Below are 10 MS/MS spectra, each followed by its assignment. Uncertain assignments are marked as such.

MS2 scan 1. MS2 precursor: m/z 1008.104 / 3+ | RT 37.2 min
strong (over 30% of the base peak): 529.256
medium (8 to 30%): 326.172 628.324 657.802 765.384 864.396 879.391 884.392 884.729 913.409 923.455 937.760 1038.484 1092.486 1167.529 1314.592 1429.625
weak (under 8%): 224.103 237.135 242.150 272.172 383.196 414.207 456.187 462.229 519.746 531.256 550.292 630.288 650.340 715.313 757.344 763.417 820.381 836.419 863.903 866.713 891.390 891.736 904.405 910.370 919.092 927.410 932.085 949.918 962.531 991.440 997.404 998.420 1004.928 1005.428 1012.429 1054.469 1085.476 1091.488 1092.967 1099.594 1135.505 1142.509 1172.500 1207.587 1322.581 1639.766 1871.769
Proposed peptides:
- RMM(ox)YGVSPWGDSPIDFEDSAHVPC(cam)PR, probability 45%
- RM(ox)MYGVSPWGDSPIDFEDSAHVPC(cam)PR, probability 45%
Identified fragments, assuming the first:
  272.172 y2
  529.256 y4
  628.324 y5
  765.384 y6
  383.196 y6^2+
  836.419 y7
  923.455 y8
  462.229 y8^2+
  1038.484 y9
  519.746 y9^2+
  1167.529 y10
  1314.592 y11
  657.802 y11^2+
  1429.625 y12
  715.313 y12^2+
  1639.766 y14
  820.381 y14^2+
  863.903 y15^2+
  949.918 y17^2+
  1091.488 y19^2+
  237.135 internal HV
  326.172 internal PID
  456.187 internal PWGD

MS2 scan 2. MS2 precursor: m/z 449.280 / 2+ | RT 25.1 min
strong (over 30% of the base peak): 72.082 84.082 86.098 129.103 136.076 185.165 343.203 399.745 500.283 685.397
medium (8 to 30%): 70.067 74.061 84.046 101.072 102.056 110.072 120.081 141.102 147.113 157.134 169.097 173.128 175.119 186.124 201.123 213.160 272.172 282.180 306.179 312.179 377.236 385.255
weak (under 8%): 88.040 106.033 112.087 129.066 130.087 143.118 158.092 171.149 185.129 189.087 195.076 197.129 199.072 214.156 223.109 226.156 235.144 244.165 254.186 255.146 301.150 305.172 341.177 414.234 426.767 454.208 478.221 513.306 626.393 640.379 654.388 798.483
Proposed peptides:
- VLK(cam)DLPR, probability 75%
- another sequence or form, probability 25%
Identified fragments:
  175.119 y1
  272.172 y2
  385.255 y3
  500.283 y4
  685.397 y5
  343.203 y5^2+
  798.483 y6
  399.745 y6^2+
  213.160 b2
  513.306 b4
  626.393 b5
  158.092 y1-NH3
  255.146 y2-NH3
  185.165 a2
  301.150 internal K(cam)D
  414.234 internal LK(cam)D
  70.067 Imm-P
  72.082 Imm-V
  86.098 Imm-L/I
  88.040 Imm-D
  112.087 Imm-R-NH3

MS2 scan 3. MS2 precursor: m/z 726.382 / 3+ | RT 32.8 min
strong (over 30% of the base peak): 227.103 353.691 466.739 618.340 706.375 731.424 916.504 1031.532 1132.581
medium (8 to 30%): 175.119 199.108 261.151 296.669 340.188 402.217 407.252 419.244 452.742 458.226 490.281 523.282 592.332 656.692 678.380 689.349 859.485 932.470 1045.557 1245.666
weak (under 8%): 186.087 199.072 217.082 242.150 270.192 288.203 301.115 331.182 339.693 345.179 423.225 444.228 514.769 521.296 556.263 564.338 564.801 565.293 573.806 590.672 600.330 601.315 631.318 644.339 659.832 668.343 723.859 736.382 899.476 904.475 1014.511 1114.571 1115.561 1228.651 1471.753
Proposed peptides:
- (fo)-KIHNANPELTDGQIQAMLR, probability 90%
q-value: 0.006 | Order not shown by the fragments: K1-A5
Identified fragments:
  175.119 y1
  288.203 y2
  419.244 y3
  490.281 y4
  618.340 y5
  731.424 y6
  859.485 y7
  916.504 y8
  1031.532 y9
  1132.581 y10
  1245.666 y11
  1471.753 y13
  736.382 y13^2+
  296.669 b5^2+
  706.375 b6
  353.691 b6^2+
  402.217 b7^2+
  932.470 b8
  466.739 b8^2+
  1045.557 b9
  523.282 b9^2+
  573.806 b10^2+
  631.318 b11^2+
  659.832 b12^2+
  723.859 b13^2+
  270.192 y2-H2O
  601.315 y5-NH3
  899.476 y8-NH3
  1014.511 y9-NH3
  1114.571 y10-H2O
  1115.561 y10-NH3
  1228.651 y11-NH3
  689.349 b6-NH3
  345.179 b6-NH3^2+
  458.226 b8-NH3^2+
  514.769 b9-NH3^2+
  564.801 b10-H2O^2+
  565.293 b10-NH3^2+
  186.087 internal NA
  199.072 internal TD-H2O
  199.108 internal PE-CO
  217.082 internal TD
  227.103 internal PE
  242.150 internal QI
  301.115 internal DGQ
  340.188 internal PEL
  444.228 internal IQAM
  556.263 internal PELTD

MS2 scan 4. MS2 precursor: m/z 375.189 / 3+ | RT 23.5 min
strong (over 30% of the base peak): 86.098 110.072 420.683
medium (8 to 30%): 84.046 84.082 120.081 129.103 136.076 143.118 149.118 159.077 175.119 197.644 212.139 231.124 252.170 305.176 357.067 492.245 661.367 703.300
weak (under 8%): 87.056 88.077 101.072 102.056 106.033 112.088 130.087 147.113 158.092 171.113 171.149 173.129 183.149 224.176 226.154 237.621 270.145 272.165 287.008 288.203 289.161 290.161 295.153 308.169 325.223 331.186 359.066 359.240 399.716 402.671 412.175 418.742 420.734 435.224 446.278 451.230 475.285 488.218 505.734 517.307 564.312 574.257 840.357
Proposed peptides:
- LGIHED(-h2o)STNR, probability 75%
- LGIHEDS(-h2o)TNR, probability 10%
- LGIHEDST(-h2o)NR, probability 5%
Identified fragments, assuming the first:
  175.119 y1
  289.161 y2
  574.257 y5
  703.300 y6
  840.357 y7
  420.683 y7^2+
  505.734 y9^2+
  171.113 b2
  158.092 y1-NH3
  412.175 y7-NH3^2+
  143.118 a2
  308.169 internal GIH
  84.046 Imm-E-H2O
  86.098 Imm-L/I
  87.056 Imm-N
  102.056 Imm-E
  110.072 Imm-H
  112.088 Imm-R-NH3

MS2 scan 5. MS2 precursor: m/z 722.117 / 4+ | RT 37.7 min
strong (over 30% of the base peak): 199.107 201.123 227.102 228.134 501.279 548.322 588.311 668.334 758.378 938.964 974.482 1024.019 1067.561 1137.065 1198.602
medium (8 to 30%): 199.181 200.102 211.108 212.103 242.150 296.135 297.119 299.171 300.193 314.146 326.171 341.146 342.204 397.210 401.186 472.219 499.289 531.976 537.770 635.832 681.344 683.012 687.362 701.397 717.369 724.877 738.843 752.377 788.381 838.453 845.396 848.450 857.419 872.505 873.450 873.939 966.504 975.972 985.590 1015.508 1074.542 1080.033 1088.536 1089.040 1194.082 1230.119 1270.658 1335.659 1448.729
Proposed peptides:
- SLVQANPEVAMD(-h2o)SIIHMTQHISPTQR, probability 80%
- SLVQANPEVAMDS(-h2o)IIHMTQHISPTQR, probability 10%
Identified fragments, assuming the first:
  501.279 y4
  588.311 y5
  701.397 y6
  838.453 y7
  966.504 y8
  1067.561 y9
  1198.602 y10
  1335.659 y11
  668.334 y11^2+
  724.877 y12^2+
  873.450 y15^2+
  938.964 y16^2+
  974.482 y17^2+
  1024.019 y18^2+
  683.012 y18^3+
  1088.536 y19^2+
  1137.065 y20^2+
  758.378 y20^3+
  1194.082 y21^2+
  201.123 b2
  300.193 b3
  499.289 b5
  1080.033 y19-NH3^2+
  199.107 internal PT
  200.102 internal QA
  212.103 internal NP
  227.102 internal PE
  228.134 internal VQ
  299.171 internal VQA
  314.146 internal QAN
  326.171 internal PEV
  341.146 internal NPE
  397.210 internal PEVA
  1089.040 y19^2+ iso1

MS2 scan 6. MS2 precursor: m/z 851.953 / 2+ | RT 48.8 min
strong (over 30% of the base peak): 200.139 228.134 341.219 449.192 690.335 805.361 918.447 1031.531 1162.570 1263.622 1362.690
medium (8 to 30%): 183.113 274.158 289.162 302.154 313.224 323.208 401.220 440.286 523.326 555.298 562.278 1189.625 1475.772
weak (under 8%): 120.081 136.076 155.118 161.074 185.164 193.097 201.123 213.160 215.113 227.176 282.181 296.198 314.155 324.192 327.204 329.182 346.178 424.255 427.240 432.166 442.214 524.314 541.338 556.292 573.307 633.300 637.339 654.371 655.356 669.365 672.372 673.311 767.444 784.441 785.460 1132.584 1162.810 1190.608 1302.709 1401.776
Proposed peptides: no confident match

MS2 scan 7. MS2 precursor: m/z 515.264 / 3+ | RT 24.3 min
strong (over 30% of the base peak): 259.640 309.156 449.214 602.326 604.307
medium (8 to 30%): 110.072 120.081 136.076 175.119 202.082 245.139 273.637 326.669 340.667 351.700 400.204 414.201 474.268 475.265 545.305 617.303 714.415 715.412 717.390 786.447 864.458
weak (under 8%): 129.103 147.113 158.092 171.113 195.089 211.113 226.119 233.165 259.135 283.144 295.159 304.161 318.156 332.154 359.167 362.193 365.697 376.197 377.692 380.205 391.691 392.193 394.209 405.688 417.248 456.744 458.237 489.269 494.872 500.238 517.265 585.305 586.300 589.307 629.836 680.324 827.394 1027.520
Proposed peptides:
- HGK(cam)HYFIEVNSR, probability 35%
- (cam)-HGKHYFIEVNSR, probability 25%
- H(cam)GKHYFIEVNSR, probability 25%
Identified fragments, assuming the first:
  175.119 y1
  376.197 y3
  475.265 y4
  604.307 y5
  717.390 y6
  864.458 y7
  1027.520 y8
  195.089 b2
  380.205 b3
  517.265 b4
  259.135 b4^2+
  680.324 b5
  340.667 b5^2+
  827.394 b6
  414.201 b6^2+
  158.092 y1-NH3
  359.167 y3-NH3
  458.237 y4-NH3
  586.300 y5-H2O
  362.193 b3-H2O
  500.238 b4-NH3
  332.154 b5-NH3^2+
  405.688 b6-NH3^2+
  489.269 a4
  110.072 Imm-H
  120.081 Imm-F
  136.076 Imm-Y

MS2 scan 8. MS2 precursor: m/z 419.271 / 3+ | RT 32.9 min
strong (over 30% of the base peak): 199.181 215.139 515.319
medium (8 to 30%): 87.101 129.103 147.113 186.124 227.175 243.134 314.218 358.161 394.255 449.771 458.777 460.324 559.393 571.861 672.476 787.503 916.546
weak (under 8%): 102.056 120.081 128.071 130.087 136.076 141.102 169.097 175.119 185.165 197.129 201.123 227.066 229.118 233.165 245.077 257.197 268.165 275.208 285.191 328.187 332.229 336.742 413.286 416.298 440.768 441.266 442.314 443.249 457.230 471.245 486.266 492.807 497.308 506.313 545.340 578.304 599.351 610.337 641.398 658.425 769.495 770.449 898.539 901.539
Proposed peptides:
- LLLEDLVK(cam)KK, probability 60%
- LLLEDLVKK(cam)K, probability 15%
- another sequence or form, probability 25%
Identified fragments, assuming the first:
  147.113 y1
  275.208 y2
  460.324 y3
  559.393 y4
  672.476 y5
  336.742 y5^2+
  787.503 y6
  394.255 y6^2+
  916.546 y7
  458.777 y7^2+
  515.319 y8^2+
  571.861 y9^2+
  227.175 b2
  129.103 y1-H2O
  130.087 y1-NH3
  257.197 y2-H2O
  442.314 y3-H2O
  769.495 y6-H2O
  898.539 y7-H2O
  449.771 y7-H2O^2+
  506.313 y8-H2O^2+
  199.181 a2
  201.123 internal DL-CO
  215.139 internal LE-CO
  227.066 internal ED-H2O
  229.118 internal DL
  243.134 internal LE
  245.077 internal ED
  285.191 internal VK(cam)
  314.218 internal K(cam)K
  328.187 internal DLV
  358.161 internal LED
  413.286 internal VK(cam)K
  457.230 internal EDLV
  471.245 internal LLED
  102.056 Imm-E

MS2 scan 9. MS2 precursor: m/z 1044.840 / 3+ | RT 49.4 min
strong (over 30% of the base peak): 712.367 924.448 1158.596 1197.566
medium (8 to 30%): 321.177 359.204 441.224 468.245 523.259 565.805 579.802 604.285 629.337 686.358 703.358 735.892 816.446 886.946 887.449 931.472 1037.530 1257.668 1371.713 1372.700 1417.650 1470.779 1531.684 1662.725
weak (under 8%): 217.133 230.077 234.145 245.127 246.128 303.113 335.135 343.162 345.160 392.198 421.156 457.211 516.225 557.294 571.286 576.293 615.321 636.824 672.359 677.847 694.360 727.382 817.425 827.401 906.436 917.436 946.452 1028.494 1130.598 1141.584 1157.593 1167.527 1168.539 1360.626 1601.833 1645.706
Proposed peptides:
- VFH(cam)YVLDNLVNVMNGYC(cam)LPDPFFSSK, probability 45%
- (cam)-VFHYVLDNLVNVMNGYC(cam)LPDPFFSSK, probability 25%
- another sequence or form, probability 30%
Identified fragments, assuming the first:
  234.145 y2
  321.177 y3
  468.245 y4
  615.321 y5
  712.367 y6
  827.401 y7
  924.448 y8
  1037.530 y9
  1197.566 y10
  1360.626 y11
  1417.650 y12
  1531.684 y13
  1662.725 y14
  441.224 b3
  604.285 b4
  703.358 b5
  816.446 b6
  931.472 b7
  523.259 b8^2+
  1158.596 b9
  579.802 b9^2+
  1257.668 b10
  629.337 b10^2+
  1371.713 b11
  686.358 b11^2+
  1470.779 b12
  735.892 b12^2+
  1601.833 b13
  886.946 b15^2+
  694.360 y6-H2O
  906.436 y8-H2O
  1645.706 y14-NH3
  1028.494 b8-NH3
  571.286 b9-NH3^2+
  677.847 b11-NH3^2+
  727.382 b12-NH3^2+
  576.293 a4
  1130.598 a9
  217.133 internal PF-CO
  230.077 internal DN
  245.127 internal PF
  303.113 internal MNG
  335.135 internal NGY
  343.162 internal LDN
  345.160 internal NVM
  392.198 internal PFF
  457.211 internal PDPF
  887.449 b15^2+ iso1

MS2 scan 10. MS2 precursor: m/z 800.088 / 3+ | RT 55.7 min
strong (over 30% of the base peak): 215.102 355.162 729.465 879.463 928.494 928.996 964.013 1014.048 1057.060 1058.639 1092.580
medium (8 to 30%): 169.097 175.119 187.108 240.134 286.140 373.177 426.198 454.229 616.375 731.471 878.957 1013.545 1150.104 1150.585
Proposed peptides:
- VDASVAVFC(cam)EIQNTLINTLIR and a sodium ion in place of a proton (+21.982 Da), position not fixed by the fragments, probability 90%
Identified fragments:
  175.119 y1
  616.375 y5
  729.465 y6
  878.957 y14^2+
  928.494 y15^2+
  964.013 y16^2+
  1013.545 y17^2+
  1057.060 y18^2+
  1092.580 y19^2+
  1150.104 y20^2+
  215.102 b2
  286.140 b3
  373.177 b4
  355.162 b4-H2O
  454.229 b5-H2O
  187.108 a2
  928.996 y15^2+ iso1
  1014.048 y17^2+ iso1

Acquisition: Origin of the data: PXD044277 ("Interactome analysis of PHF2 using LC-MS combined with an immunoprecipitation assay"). This one is from Homo sapiens. HepG2 cells transfected with Flag/SBP-PHF2; anti-Flag or streptavidin affinity pull-down; SDS-PAGE, in-gel reduction, alkylation and trypsin digestion; nanoLC (Easy nLC-1000) Q Exactive, data-dependent top-20 MS/MS, 70 min gradient. Digested with trypsin. Fragmentation was carried out by HCD, with Q Exactive as the instrument.